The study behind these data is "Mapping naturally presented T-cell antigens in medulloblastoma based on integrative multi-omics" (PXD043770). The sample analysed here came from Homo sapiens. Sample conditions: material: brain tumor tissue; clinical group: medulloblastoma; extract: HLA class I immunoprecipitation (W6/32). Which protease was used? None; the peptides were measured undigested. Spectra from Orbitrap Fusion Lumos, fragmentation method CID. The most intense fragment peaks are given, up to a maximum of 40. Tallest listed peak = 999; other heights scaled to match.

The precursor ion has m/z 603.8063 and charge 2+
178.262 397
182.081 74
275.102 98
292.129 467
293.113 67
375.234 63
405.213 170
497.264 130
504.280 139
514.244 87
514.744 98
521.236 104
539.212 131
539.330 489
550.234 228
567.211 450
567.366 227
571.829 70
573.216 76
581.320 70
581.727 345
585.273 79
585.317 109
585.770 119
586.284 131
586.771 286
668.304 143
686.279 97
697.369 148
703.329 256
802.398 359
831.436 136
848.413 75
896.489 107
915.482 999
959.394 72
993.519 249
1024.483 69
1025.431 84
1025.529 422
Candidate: YQLVKTYEY [99%]
Theoretical neutral mass: 1205.5968 Da
Share of listed intensity explained: 40%
Bond coverage: 5 of 8
Source protein: Importin-8 (IPO8, O15397)
Species: Homo sapiens
Order not shown by the fragments: Y1-Q2, K5-Y7
Labelled peaks: 915.482 = y7 | 292.129 = b2 | 1025.529 = b8 | 802.398 = y6 | 703.329 = y5 | 405.213 = b3 | 504.280 = b4 | 896.489 = b7 | 275.102 = b2-NH3 | 182.081 = y1 | 293.113 = y2-H2O